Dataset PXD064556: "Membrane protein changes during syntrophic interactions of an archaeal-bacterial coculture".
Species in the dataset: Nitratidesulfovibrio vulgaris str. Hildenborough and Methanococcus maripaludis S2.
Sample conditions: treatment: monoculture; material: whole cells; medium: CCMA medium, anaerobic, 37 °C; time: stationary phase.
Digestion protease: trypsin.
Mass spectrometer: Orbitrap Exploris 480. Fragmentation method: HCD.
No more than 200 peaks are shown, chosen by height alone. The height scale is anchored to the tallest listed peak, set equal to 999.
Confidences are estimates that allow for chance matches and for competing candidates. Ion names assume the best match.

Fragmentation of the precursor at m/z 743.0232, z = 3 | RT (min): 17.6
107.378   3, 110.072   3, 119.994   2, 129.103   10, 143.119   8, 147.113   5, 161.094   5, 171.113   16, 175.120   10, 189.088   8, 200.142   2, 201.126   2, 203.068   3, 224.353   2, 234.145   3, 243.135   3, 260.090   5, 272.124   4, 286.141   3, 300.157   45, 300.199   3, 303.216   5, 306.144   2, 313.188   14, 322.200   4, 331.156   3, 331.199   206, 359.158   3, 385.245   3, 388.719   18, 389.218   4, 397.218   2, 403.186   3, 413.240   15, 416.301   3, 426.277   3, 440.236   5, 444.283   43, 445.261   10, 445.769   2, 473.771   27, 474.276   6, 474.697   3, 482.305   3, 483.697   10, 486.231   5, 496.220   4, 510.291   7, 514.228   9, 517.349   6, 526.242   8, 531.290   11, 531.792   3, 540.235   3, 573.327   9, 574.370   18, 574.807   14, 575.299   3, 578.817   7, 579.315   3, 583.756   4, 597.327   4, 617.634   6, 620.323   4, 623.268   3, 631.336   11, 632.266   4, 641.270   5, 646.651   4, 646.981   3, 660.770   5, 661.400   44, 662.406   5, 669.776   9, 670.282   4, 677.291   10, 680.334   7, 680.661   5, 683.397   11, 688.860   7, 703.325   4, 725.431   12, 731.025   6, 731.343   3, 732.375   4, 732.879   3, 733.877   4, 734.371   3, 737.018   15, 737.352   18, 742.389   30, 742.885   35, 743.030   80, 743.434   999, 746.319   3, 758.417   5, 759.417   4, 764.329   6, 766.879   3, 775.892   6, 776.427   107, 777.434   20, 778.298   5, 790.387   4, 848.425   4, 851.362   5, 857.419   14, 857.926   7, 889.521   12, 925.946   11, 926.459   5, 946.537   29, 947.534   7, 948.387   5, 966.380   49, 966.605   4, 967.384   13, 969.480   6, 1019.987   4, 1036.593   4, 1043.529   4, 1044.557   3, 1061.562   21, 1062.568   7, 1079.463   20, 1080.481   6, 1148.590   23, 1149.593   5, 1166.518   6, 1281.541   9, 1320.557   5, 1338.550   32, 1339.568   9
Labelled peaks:
* 175.120 = y1+ +R
* 303.216 = y2+ +K
* 416.301 = y3+ +I
* 517.349 = y4+ +T
* 574.370 = y5+ +G
* 661.400 = y6+ +S
* 331.199 = y6++
* 776.427 = y7+ +D
* 388.719 = y7++
* 889.521 = y8+ +I
* 445.261 = y8++
* 946.537 = y9+ +G
* 473.771 = y9++
* 1061.562 = y10+ +D
* 531.290 = y10++
* 1148.590 = y11+ +S
* 574.807 = y11++
* 631.336 = y12++ +L
* 688.860 = y13++ +D
* 732.375 = y14++ +S
* 775.892 = y15++ +S
* 857.419 = y16++ +Y
* 925.946 = y17++ +H
* 969.480 = y18++ +S
* 646.651 = y18+++
* 1019.987 = y19++ +T
* 189.088 = b2+ +ST
* 514.228 = b5+ +TSH
* 677.291 = b6+ +Y
* 764.329 = b7+ +S
* 851.362 = b8+ +S
* 966.380 = b9+ +D
* 483.697 = b9++
* 1079.463 = b10+ +L
* 540.235 = b10++
* 1166.518 = b11+ +S
* 583.756 = b11++
* 1281.541 = b12+ +D
* 641.270 = b12++
* 1338.550 = b13+ +G
* 669.776 = b13++
* 200.142 = y3-NH3++
* 322.200 = y6-H2O++
* 758.417 = y7-H2O+
* 1043.529 = y10-H2O+
* 1044.557 = y10-NH3+
* 680.334 = y13-NH3++
* 766.879 = y15-H2O++
* 848.425 = y16-H2O++
* 272.124 = b3-H2O+
* 359.158 = b4-H2O+
* 496.220 = b5-H2O+
* 746.319 = b7-H2O+
* 948.387 = b9-H2O+
* 474.697 = b9-H2O++
* 632.266 = b12-H2O++
* 1320.557 = b13-H2O+
* 660.770 = b13-H2O++
* 161.094 = a2+
* 486.231 = a5+
* 737.018 = prec-H2O+++
* 143.119 = int(GI-CO)
* 171.113 = int(GI)
* 201.126 = int(LS)
* 203.068 = int(SD)
* 260.090 = int(SDG)
* 286.141 = int(DGI)
* 403.186 = int(SSDL)
* 110.072 = immonium H
* 389.218 = y7++ isotope
* 474.276 = y9++ isotope
* 531.792 = y10++ isotope
* 646.981 = y18+++ isotope
* 662.406 = y6+ isotope
* 670.282 = b13++ isotope
* 732.879 = y14++ isotope
* 737.352 = prec-H2O+++ isotope
* 759.417 = y7-H2O+ isotope
* 777.434 = y7+ isotope
* 857.926 = y16++ isotope
* 947.534 = y9+ isotope
* 967.384 = b9+ isotope
* 1062.568 = y10+ isotope
* 1149.593 = y11+ isotope
Best candidate: STTSHYSSDLSDGIDSGTIKR 99%
Calculated monoisotopic mass: 2226.0400 Da
Precursor error: +3.5 ppm